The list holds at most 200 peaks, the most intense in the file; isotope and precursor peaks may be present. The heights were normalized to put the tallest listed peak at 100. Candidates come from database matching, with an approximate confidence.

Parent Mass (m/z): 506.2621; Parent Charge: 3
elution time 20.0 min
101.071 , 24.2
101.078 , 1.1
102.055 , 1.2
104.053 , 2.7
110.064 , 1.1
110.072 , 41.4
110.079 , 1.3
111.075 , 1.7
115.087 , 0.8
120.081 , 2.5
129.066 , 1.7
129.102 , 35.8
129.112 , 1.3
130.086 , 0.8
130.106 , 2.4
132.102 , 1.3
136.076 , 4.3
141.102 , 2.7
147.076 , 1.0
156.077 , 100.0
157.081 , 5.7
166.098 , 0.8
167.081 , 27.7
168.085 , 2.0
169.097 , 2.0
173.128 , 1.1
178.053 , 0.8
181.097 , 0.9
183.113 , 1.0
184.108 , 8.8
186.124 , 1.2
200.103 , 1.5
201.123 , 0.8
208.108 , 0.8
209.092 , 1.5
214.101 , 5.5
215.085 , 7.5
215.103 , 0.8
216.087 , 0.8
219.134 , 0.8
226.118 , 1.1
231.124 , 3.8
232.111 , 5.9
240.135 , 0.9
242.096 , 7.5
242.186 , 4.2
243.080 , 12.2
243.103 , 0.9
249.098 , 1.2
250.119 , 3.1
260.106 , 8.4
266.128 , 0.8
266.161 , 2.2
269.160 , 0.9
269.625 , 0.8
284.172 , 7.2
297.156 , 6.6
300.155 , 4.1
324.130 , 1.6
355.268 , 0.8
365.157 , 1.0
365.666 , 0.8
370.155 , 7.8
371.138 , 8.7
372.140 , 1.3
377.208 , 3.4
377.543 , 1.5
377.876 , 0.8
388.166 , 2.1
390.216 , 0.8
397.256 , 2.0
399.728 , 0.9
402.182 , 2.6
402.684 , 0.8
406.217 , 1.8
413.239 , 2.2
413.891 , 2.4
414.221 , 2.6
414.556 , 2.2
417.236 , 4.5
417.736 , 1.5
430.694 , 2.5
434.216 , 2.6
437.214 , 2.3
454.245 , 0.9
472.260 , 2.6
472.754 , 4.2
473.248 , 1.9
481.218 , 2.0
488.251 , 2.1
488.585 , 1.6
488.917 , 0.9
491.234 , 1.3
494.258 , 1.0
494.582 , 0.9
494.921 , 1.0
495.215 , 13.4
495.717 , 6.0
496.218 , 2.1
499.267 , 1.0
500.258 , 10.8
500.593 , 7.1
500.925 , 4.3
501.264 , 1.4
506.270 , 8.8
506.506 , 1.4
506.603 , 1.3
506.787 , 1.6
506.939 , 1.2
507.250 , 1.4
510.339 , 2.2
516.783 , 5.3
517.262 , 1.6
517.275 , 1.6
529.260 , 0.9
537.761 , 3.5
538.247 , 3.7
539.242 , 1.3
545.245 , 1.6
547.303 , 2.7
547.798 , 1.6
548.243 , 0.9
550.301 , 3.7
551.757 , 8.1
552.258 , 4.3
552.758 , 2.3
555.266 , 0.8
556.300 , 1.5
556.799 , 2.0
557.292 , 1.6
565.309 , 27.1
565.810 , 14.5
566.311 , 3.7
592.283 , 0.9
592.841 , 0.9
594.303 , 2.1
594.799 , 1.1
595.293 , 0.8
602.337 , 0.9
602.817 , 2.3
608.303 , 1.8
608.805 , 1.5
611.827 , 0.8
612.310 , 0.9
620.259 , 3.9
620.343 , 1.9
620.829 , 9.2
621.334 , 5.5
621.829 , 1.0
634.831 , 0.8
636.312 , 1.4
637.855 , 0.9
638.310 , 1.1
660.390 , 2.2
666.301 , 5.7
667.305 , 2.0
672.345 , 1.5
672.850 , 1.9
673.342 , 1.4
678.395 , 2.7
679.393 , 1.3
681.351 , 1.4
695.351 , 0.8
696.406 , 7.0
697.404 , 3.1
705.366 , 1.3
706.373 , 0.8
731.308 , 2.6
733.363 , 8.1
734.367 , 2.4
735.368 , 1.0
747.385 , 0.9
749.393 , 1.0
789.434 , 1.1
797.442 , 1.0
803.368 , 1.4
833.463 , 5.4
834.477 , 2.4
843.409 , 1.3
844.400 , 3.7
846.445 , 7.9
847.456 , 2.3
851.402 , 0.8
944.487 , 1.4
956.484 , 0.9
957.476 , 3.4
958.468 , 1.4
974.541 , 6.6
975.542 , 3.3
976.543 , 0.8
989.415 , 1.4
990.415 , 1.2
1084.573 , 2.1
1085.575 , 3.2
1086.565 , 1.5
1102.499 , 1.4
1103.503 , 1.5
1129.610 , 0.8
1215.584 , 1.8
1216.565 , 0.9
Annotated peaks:
y1+ +H 156.077
y2+ +K 284.172
y3+ +I 397.256
y4+ +I 510.339
y6+ +GE 696.406
y7+ +H 833.463
y7++ 417.236
y9++ +AQ 516.783
y10+ +P 1129.610
y10++ 565.309
y10+++ 377.208
b2+ +QM 260.106
b3+ +Q 388.166
b12++ 681.351
y2-H2O+ 266.161
y6-H2O+ 678.395
y8-NH3+ 944.487
y8-H2O++ 472.260
y8-NH3++ 472.754
y10-H2O++ 556.300
y10-NH3++ 556.799
y11-NH3++ 620.829
b2-H2O+ 242.096
b2-NH3+ 243.080
b3-H2O+ 370.155
b3-NH3+ 371.138
b5-H2O+ 538.247
b6-H2O+ 666.301
b7-H2O+ 803.368
b7-H2O++ 402.182
b8-H2O++ 430.694
b9-H2O++ 495.215
b10-NH3+ 1103.503
b10-H2O++ 551.757
b11-H2O+ 1215.584
b11-H2O++ 608.303
b12-H2O++ 672.345
a1+ 101.071
a2+ 232.111
prec-H2O+++ 500.258
internal PA-CO 141.102
internal PA 169.097
internal AQ 200.103
internal QP 226.118
internal IK 242.186
internal QPA 297.156
internal GEI 300.155
internal HGE 324.130
internal IIK 355.268
internal GEII 413.239
internal PAQH 434.216
internal HGEI 437.214
internal PAQHG 491.234
immonium E 102.055
immonium M 104.053
immonium H 110.072
immonium H iso1 111.075
y1+ iso1 157.081
b3-NH3+ iso1 372.140
y10+++ iso1 377.543
y10+++ iso2 377.876
b7-H2O++ iso1 402.684
y7++ iso1 417.736
b9-H2O++ iso1 495.717
b9-H2O++ iso2 496.218
prec-H2O+++ iso1 500.593
prec-H2O+++ iso2 500.925
prec-H2O+++ iso3 501.264
b10-H2O++ iso1 552.258
b10-H2O++ iso2 552.758
y10++ iso1 565.810
y10++ iso2 566.311
b11-H2O++ iso1 608.805
y11-NH3++ iso1 621.334
b6-H2O+ iso1 667.305
b12-H2O++ iso1 672.850
y6-H2O+ iso1 679.393
y6+ iso1 697.404
Assignment: QMQPAQHGEIIKH
ID confidence: 99%
Alternatives: none in contention
Mods: none
Elemental formula: C65H105N21O19S
Theoretical neutral mass: 1515.7616 Da
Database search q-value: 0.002
Precursor neutral mass: 1515.764 Da

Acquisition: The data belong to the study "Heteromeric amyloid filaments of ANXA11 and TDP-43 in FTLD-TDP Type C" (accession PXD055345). The biological source of the sample is Homo sapiens. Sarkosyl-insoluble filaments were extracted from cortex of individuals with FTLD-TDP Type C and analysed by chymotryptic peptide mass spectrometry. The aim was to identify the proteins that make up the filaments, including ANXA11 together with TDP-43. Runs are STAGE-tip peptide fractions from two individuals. The peptides result from digestion with chymotrypsin. Peptides were fragmented with HCD and the spectra were recorded on Q Exactive Plus.